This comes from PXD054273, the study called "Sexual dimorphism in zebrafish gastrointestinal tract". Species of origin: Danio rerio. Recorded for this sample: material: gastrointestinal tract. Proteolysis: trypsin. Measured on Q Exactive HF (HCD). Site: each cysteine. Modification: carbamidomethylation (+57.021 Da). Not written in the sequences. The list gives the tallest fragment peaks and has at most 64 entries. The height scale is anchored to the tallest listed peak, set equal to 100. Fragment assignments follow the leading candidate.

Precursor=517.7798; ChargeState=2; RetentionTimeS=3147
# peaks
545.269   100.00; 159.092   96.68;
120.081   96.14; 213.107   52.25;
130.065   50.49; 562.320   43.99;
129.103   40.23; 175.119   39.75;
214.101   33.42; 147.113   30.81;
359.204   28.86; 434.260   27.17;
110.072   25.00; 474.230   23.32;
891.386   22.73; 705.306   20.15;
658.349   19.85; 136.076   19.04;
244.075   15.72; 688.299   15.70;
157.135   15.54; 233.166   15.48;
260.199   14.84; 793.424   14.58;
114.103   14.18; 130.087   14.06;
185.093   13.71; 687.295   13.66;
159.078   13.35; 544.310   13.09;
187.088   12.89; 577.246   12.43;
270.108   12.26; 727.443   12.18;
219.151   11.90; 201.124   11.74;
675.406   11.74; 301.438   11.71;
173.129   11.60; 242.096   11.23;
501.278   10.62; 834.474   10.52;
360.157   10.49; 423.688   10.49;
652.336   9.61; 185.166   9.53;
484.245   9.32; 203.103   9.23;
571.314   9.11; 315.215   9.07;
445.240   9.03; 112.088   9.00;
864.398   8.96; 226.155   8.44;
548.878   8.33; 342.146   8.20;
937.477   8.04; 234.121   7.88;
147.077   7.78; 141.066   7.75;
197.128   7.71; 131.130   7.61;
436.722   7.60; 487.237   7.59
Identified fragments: y1 at 147.11, y2 at 260.20, y4 at 434.26, y5 at 562.32, y6 at 675.41, b3 at 360.16, y1-18 at 129.10, y1-17 at 130.09, y5-18 at 544.31, b3-18 at 342.15, a2 at 185.09, Imm-F at 120.08
Match: (pyro)-QTFIQSSIK (confident, 99%)
Molecular formula: C47H75N11O15
Intensity explained: 25%
Cleavages seen: 5 of 8
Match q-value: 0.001
Protein: chitinase (chia.2, Q6P006)
Protein's organism: Danio rerio
Neutral mass: 1033.545 Da